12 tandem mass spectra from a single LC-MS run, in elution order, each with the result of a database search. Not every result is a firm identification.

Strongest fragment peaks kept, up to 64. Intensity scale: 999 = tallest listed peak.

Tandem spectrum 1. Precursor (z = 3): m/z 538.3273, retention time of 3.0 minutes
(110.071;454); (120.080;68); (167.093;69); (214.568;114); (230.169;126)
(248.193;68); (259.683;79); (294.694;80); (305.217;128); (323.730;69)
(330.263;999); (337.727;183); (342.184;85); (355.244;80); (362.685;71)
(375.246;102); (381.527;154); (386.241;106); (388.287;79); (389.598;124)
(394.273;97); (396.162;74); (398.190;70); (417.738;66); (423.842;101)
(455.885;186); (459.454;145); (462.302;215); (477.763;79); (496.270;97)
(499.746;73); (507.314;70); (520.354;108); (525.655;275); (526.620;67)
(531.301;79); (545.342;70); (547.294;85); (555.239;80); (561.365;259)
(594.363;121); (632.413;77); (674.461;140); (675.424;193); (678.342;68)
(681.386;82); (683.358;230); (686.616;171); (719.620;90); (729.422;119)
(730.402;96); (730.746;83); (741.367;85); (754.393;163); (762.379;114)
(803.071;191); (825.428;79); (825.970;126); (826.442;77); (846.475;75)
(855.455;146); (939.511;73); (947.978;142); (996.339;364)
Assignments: -
Candidates: no reliable match

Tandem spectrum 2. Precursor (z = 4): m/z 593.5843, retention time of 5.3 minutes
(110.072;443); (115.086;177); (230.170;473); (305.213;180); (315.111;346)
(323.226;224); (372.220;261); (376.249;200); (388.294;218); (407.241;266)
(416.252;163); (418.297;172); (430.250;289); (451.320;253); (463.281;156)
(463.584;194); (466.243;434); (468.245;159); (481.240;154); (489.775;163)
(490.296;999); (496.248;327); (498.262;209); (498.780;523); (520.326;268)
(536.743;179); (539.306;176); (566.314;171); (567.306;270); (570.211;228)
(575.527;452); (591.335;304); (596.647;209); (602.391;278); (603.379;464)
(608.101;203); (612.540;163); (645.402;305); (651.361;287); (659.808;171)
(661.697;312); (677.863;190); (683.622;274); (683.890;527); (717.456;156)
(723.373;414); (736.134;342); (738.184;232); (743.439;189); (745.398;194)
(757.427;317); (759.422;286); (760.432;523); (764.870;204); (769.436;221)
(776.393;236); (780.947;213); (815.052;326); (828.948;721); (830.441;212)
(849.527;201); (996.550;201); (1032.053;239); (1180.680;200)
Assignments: 451.320 y1 +K(tmtpro); 645.402 y3 +HG; 760.432 y4 +D; 430.250 y5++ +V; 996.550 y6 +H; 498.780 y6++; 1180.680 y8 +IA; 683.890 y10++ +SV; 376.249 b1 +(tmtpro)-A; 490.296 b2 +N; 603.379 b3 +I; 489.775 y6-H2O++; 110.072 H immonium; 305.213 tag ion
Candidates:
- (tmtpro)-ANIRN(deam)MSVIAHVDHGK(tmtpro) (0.85)

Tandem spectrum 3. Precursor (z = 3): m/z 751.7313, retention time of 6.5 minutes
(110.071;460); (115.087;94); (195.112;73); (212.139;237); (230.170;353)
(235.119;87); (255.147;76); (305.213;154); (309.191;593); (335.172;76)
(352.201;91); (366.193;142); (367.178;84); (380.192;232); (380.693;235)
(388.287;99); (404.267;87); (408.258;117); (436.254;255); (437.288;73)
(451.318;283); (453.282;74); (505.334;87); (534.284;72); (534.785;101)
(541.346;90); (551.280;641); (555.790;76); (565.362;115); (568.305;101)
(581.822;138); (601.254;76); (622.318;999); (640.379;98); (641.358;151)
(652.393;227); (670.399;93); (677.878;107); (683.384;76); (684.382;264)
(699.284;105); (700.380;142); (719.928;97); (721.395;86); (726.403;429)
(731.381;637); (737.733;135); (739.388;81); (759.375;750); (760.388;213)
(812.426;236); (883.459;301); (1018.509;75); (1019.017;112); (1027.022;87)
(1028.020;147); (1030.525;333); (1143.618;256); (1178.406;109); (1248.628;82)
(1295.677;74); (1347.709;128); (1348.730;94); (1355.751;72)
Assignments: 451.318 y1 +K(tmtpro); 565.362 y2 +N; 652.393 y3 +S; 812.426 y4 +C(cam); 883.459 y5 +A; 1030.525 y6 +F; 1143.618 y7 +L; 436.254 b1 +(tmtpro)-M; 551.280 b2 +D; 622.318 b3 +A; 759.375 b4 +H; 380.192 b4++; 641.358 y8-H2O++; 408.258 a1; 731.381 a4; 195.112 int. PP; 235.119 int. HP; 110.071 H immonium; 305.213 tag ion; 380.693 b4++ iso1
Candidates:
- (tmtpro)-MDAHPPRLFAC(cam)SNK(tmtpro) via the M+1 peak (0.90)

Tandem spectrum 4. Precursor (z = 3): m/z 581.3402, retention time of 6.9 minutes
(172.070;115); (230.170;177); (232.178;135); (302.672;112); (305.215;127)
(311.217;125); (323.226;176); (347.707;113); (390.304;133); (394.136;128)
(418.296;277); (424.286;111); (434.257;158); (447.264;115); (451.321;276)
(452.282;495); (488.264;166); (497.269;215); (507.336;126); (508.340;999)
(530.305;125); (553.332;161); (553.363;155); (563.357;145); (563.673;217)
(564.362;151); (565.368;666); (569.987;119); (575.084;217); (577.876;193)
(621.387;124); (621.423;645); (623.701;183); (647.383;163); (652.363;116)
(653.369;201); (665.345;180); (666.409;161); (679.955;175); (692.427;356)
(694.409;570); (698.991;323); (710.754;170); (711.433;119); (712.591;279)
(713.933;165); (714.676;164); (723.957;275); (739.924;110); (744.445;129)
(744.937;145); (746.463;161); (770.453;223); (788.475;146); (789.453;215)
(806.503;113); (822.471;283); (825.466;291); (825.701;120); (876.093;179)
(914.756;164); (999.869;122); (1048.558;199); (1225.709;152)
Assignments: 451.321 y1 +K(tmtpro); 508.340 y2 +G; 621.423 y3 +L; 311.217 y3++; 806.503 y5 +GQ; 452.282 b1 +(tmtpro)-F; 565.368 b2 +L; 694.409 b3 +E; 822.471 b4 +Q; 424.286 a1; 666.409 a3; 305.215 tag ion
Candidates:
- (tmtpro)-FLEQNGQLGK(tmtpro) (0.99)

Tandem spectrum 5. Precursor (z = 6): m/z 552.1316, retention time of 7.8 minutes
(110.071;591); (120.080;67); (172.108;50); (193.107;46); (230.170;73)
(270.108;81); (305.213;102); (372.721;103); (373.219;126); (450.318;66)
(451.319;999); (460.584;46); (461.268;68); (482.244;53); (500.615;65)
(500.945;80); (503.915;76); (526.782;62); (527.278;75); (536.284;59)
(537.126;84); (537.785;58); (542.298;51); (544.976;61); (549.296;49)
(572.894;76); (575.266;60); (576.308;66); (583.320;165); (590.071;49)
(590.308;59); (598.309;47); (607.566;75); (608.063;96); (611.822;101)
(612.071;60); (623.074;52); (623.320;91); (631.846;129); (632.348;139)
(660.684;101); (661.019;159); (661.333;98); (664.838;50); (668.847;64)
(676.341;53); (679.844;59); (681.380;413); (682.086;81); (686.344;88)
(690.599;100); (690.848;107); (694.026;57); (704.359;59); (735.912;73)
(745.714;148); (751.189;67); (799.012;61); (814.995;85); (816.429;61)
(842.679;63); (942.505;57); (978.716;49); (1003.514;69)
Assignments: 451.319 y1 +K(tmtpro); 526.782 b6++; 583.320 b7++ +L; 631.846 b8++ +P; 681.380 b9++ +V; 549.296 b11+++ +HF; 270.108 int. PDG; 110.071 H immonium; 120.080 F immonium; 305.213 tag ion; 632.348 b8++ iso1
Candidates:
- (tmtpro)-ARPEYMLPVHFYGRVEHTPDGVK(tmtpro) via the M+1 peak (0.50)

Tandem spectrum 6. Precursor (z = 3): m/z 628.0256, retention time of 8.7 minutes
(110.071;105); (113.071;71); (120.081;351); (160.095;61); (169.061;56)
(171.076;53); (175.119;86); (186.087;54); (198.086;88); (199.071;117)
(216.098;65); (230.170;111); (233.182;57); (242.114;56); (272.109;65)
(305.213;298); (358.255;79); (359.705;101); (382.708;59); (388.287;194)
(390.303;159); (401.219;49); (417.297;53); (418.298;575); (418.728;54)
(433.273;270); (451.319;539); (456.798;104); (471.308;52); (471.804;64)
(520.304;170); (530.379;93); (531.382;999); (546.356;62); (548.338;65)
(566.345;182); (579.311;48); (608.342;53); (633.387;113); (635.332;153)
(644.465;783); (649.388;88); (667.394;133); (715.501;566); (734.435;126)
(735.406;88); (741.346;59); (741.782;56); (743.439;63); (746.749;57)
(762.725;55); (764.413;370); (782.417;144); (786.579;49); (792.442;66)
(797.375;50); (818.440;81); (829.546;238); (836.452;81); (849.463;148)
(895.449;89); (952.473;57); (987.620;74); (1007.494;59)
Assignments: 451.319 y1 +K(tmtpro); 566.345 y2 +D; 667.394 y3 +T; 764.413 y4 +D(-h2o); 382.708 y4++; 895.449 y5 +M; 952.473 y6 +G; 418.298 b1 +(tmtpro)-I; 531.382 b2 +L; 644.465 b3 +I; 715.501 b4 +A; 829.546 b5 +N; 987.620 b7 +TG; 548.338 y2-H2O; 649.388 y3-H2O; 390.303 a1; 171.076 int. D(-h2o)T-CO; 186.087 int. AN; 198.086 int. NT-H2O; 199.071 int. D(-h2o)T; 216.098 int. NT; 305.213 tag ion
Candidates:
- (tmtpro)-ILIANTGMD(-h2o)TDK(tmtpro) (0.75)
- (tmtpro)-ILIANT(-h2o)GMDTDK(tmtpro) (0.10)
The doubt is over which residue is modified.

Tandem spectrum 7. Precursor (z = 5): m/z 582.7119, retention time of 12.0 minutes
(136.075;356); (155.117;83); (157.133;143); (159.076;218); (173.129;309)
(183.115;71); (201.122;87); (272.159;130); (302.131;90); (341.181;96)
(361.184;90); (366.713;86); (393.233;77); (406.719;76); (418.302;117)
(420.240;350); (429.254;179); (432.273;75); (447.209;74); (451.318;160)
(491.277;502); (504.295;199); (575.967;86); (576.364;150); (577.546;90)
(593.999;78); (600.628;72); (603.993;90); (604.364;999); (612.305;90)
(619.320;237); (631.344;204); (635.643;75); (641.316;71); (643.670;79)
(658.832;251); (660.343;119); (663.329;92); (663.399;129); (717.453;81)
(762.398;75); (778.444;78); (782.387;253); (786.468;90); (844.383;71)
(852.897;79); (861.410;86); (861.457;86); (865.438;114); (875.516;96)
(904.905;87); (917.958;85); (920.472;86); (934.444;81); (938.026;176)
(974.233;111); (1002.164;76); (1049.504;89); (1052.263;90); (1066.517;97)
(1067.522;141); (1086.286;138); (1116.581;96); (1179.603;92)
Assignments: 451.318 y1 +K(tmtpro); 663.399 y3 +ET(-h2o); 1066.517 y6 +EC(cam)N; 1179.603 y7 +L; 658.832 y8++ +H; 861.410 y11++ +QNY; 917.958 y12++ +I; 612.305 y12+++; 641.316 y13+++ +S; 420.240 b1 +(tmtpro)-D; 491.277 b2 +A; 604.364 b3 +L; 717.453 b4 +L; 875.516 b6 +SA; 1049.504 y6-NH3; 852.897 y11-NH3++; 786.468 b5-H2O; 576.364 a3; 159.076 int. SA; 173.129 int. LS-CO; 201.122 int. LS; 272.159 int. LSA; 136.075 Y immonium
Candidates:
- (tmtpro)-DALLSALSIQNYHLEC(cam)NET(-h2o)K(tmtpro) (0.50)
- (tmtpro)-DALLSALSIQNYHLEC(cam)NE(-h2o)TK(tmtpro) (0.30)
- (tmtpro)-DALLSALSIQNYHLE(-h2o)C(cam)NETK(tmtpro) (0.10)
The doubt is over which residue is modified.

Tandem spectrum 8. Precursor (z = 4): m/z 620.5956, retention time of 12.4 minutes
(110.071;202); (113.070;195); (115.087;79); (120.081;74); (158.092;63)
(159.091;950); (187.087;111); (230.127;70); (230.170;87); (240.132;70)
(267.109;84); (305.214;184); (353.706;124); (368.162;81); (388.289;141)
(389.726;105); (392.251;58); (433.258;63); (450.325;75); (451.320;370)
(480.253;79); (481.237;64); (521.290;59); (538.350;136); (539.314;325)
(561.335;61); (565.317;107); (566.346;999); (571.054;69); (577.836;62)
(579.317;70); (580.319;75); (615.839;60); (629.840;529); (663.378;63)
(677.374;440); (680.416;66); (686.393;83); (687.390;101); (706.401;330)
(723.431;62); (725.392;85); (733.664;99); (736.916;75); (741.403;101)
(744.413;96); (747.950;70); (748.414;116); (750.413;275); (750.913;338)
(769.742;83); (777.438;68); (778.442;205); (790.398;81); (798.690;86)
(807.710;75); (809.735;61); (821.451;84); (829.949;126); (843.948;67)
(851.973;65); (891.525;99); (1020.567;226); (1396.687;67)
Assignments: 451.320 y1 +K(tmtpro); 566.346 y2 +D; 392.251 b1 +(tmtpro)-S; 539.314 b2 +F; 778.442 b5 +PAA; 891.525 b6 +I; 1020.567 b7 +E; 579.317 b8++ +H; 629.840 b9++ +T; 750.913 b11++ +IQ(deam); 843.948 b12++ +W; 677.374 b10-H2O++; 267.109 int. EH; 481.237 int. IEHT; 110.071 H immonium; 120.081 F immonium; 159.091 W immonium; 305.214 tag ion
Candidates:
- (tmtpro)-SFPAAIEHTIQ(deam)WARDK(tmtpro) (0.85)

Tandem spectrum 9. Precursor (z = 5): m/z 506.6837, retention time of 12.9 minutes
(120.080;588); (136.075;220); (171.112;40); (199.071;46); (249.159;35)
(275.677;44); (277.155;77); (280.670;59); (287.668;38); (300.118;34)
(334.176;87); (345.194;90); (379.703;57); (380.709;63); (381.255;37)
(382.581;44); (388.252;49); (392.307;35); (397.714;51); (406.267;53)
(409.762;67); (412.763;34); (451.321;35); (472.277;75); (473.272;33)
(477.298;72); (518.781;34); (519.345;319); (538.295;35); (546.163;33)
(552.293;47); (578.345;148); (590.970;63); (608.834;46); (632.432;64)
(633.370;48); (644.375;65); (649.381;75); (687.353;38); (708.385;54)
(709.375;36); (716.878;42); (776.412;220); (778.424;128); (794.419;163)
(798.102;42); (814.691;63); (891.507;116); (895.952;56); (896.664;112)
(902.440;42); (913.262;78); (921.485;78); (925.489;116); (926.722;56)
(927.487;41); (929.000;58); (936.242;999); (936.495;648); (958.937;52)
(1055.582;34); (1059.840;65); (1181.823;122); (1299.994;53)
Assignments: 451.321 y1 +K(tmtpro); 649.381 y3 +DT(-h2o); 778.424 y4 +E; 891.507 y5 +L; 406.267 b1 +(tmtpro)-T; 519.345 b2 +L; 632.432 b3 +L; 380.709 y4-H2O++; 518.781 y6-H2O++; 776.412 y11-NH3++; 334.176 int. GIY; 136.075 Y immonium
Candidates:
- (tmtpro)-TLLQGSGC(cam)LAGIYLEDT(-h2o)K(tmtpro) (0.20)
- (tmtpro)-TLLQGSGC(cam)LAGIYLED(-h2o)TK(tmtpro) (0.10)
The doubt is over which residue is modified.

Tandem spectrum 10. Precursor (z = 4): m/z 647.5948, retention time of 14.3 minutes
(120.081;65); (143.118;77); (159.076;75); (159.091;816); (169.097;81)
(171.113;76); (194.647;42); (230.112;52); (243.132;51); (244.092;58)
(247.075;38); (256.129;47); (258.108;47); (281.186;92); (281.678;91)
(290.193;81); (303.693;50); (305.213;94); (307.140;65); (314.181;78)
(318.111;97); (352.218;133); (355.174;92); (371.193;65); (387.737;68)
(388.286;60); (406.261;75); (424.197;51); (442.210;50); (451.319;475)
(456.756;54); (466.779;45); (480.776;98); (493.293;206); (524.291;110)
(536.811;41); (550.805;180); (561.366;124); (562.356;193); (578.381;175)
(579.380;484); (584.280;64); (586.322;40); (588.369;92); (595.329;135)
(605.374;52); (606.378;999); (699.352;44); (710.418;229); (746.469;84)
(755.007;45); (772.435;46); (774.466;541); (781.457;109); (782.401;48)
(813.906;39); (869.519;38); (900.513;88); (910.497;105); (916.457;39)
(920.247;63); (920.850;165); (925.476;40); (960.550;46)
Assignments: 451.319 y1 +K(tmtpro); 579.380 y2 +Q; 290.193 y2++; 710.418 y3 +M; 781.457 y4 +A; 910.497 y5 +E; 699.352 y10++; 813.906 y13++ +SAA; 406.261 b1 +(tmtpro)-T; 493.293 b2 +S; 606.378 b3 +L; 774.466 b5 +PA; 960.550 b6 +W; 561.366 y2-H2O; 562.356 y2-NH3; 281.678 y2-NH3++; 588.369 b3-H2O; 578.381 a3; 746.469 a5; 143.118 int. GL-CO; 159.076 int. SA; 169.097 int. PA; 171.113 int. GL; 230.112 int. SAA; 243.132 int. LE; 244.092 int. DAG; 247.075 int. MD; 318.111 int. AMD; 355.174 int. PAW; 371.193 int. AGLE; 442.210 int. PAWS; 584.280 int. PAWSAA; 159.091 W immonium; 305.213 tag ion
Candidates:
- (tmtpro)-TSLPAWSAAMDAGLEAMQK(tmtpro) via the M+1 peak (0.99)

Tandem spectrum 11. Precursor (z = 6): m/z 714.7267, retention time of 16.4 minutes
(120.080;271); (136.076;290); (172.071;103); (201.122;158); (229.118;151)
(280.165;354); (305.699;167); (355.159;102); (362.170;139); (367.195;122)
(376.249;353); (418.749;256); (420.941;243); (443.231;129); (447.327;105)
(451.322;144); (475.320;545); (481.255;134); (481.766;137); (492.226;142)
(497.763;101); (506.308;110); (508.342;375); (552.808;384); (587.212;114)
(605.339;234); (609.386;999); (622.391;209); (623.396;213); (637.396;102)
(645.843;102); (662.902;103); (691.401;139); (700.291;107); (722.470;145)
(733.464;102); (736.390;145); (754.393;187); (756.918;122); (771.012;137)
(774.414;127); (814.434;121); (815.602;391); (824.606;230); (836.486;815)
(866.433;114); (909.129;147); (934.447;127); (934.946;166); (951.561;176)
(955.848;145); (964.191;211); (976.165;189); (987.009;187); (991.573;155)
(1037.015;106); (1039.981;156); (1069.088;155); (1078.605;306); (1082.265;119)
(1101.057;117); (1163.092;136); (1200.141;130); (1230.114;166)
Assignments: 451.322 y1 +K(tmtpro); 508.342 y2 +G; 609.386 y3 +T; 722.470 y4 +I; 376.249 b1 +(tmtpro)-A; 475.320 b2 +V; 622.391 b3 +F; 836.486 b5 +VD; 1078.605 b7 +LE; 447.327 a2; 355.159 int. PEQ; 362.170 int. FVD; 120.080 F immonium; 136.076 Y immonium; 623.396 b3 iso1
Candidates:
- (tmtpro)-AVFVDLEPTVIDEVRTGTYRQLFHPEQLITGK(tmtpro) via the M+3 peak (0.35)
- (tmtpro)-AVFVDLEPTVIDEVRTGTYRQ(deam)LFHPEQLITGK(tmtpro) via the M+2 peak (0.30)
- (tmtpro)-AVFVDLEPTVIDEVRTGTYRQLFHPEQ(deam)LITGK(tmtpro) via the M+2 peak (0.25)
The 1 Da shift has two readings: isotope or deamidation.

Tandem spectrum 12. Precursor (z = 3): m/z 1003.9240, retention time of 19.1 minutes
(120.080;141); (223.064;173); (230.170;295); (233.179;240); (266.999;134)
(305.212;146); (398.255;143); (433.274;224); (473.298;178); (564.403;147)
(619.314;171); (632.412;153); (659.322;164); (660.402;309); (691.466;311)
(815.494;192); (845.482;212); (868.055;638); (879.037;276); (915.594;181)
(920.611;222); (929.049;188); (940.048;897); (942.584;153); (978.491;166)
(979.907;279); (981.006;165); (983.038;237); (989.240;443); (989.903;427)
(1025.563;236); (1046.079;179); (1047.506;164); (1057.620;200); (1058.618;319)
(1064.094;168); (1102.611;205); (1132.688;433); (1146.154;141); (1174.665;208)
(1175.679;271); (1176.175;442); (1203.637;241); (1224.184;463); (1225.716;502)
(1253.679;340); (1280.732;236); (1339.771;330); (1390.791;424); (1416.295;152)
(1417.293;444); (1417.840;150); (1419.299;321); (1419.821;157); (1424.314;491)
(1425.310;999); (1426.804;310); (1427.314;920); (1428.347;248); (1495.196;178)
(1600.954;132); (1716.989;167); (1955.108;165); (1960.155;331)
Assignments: 564.403 y2 +LK(tmtpro); 920.611 y6; 1132.688 y8 +PD; 868.055 y11++ +VAK(tmtpro); 1057.620 y14++ +ELD(na); 1175.679 y16++ +HV; 433.274 b1 +(tmtpro)-Q; 660.402 b3 +QV; 1025.563 b6 +HVE; 1280.732 y18-NH3++; 632.412 a3; 305.212 tag ion; 1176.175 y16++ iso1
Candidates:
- (tmtpro)-QQVHVELDVAK(tmtpro)PDLTAALK(tmtpro) with a sodium ion in place of a proton (+21.982 Da); the site is not settled (0.40)

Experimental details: Organism(s): Homo sapiens. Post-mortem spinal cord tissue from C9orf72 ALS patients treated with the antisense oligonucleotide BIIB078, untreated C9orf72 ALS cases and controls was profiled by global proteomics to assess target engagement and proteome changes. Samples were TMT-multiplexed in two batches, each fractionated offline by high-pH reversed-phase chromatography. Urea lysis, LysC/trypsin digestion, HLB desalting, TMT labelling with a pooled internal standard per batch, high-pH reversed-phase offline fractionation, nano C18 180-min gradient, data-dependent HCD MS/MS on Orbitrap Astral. Conditions of this sample: run type: fraction series; material: spinal cord tissue; extract: high-pH reversed-phase peptide fraction; fraction: 06. For digestion, trypsin was used. Acquired on Orbitrap Astral with HCD.